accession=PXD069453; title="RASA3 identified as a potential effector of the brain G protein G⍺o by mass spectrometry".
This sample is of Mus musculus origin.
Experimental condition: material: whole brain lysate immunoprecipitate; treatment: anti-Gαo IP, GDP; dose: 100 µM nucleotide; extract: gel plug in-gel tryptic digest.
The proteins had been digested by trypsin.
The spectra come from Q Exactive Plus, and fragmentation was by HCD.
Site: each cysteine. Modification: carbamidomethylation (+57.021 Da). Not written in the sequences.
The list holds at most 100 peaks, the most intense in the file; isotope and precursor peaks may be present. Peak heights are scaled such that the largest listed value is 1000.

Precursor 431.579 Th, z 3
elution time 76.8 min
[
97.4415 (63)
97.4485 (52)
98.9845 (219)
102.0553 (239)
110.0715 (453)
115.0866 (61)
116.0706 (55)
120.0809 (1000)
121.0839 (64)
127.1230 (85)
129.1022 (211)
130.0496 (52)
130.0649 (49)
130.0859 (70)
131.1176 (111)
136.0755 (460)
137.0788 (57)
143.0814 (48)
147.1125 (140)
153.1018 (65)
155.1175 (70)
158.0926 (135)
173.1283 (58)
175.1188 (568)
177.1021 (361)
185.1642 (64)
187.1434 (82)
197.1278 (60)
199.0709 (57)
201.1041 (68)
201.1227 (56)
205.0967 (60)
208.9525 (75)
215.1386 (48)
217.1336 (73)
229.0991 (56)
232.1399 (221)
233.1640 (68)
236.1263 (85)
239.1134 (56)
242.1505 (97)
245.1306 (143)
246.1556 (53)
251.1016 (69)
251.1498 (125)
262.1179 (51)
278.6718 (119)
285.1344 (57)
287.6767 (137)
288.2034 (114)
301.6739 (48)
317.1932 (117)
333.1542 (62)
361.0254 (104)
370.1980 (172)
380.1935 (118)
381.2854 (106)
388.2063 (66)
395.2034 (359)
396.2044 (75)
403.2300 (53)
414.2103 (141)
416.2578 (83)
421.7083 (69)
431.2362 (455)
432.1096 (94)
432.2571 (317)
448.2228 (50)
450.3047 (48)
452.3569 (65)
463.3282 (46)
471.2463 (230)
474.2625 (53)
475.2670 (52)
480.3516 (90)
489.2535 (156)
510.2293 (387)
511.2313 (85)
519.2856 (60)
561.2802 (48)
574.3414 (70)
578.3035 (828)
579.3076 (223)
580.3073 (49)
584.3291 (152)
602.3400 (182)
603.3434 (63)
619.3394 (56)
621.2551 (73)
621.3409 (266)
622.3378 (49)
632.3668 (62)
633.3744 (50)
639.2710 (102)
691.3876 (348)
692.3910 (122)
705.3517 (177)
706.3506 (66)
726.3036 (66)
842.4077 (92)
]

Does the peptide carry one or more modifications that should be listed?
No, nothing to report.

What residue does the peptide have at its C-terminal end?
Arginine, symbol R.

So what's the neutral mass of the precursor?
(m/z − 1.00728) × 3 = 1291.715 Da.

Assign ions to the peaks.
{"175.1188": "y1 +R", "246.1556": "y2 +A", "317.1932": "y3 +A", "578.3035": "y5 +FN", "691.3876": "y6 +I", "251.1498": "b2 +HL", "388.2063": "b3 +H", "489.2535": "b4 +T", "245.1306": "b4++", "602.3400": "b5 +L", "301.6739": "b5++", "158.0926": "y1-NH3", "414.2103": "y4-NH3", "561.2802": "y5-NH3", "370.1980": "b3-H2O", "471.2463": "b4-H2O", "236.1263": "b4-H2O++", "584.3291": "b5-H2O", "574.3414": "a5", "115.0866": "int. AA-CO", "143.0814": "int. AA", "187.1434": "int. TL-CO", "197.1278": "int. TL-H2O", "215.1386": "int. TL", "239.1134": "int. HT", "262.1179": "int. FN", "333.1542": "int. FNA", "110.0715": "imm(H)", "120.0809": "imm(F)", "121.0839": "imm(F) iso1", "579.3076": "y5 iso1", "580.3073": "y5 iso2", "603.3434": "b5 iso1", "692.3910": "y6 iso1"}

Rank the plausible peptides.
HLHTLIFNAAR
Confidence in the match: 0.99

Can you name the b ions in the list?
b2, b3, b4 and b5.

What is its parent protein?
5'-nucleotidase domain-containing protein 3 (Nt5dc3, Q3UHB1), residues 111 to 121; number of other genes with the same peptide: 1.

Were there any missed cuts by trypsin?
The peptide contains none.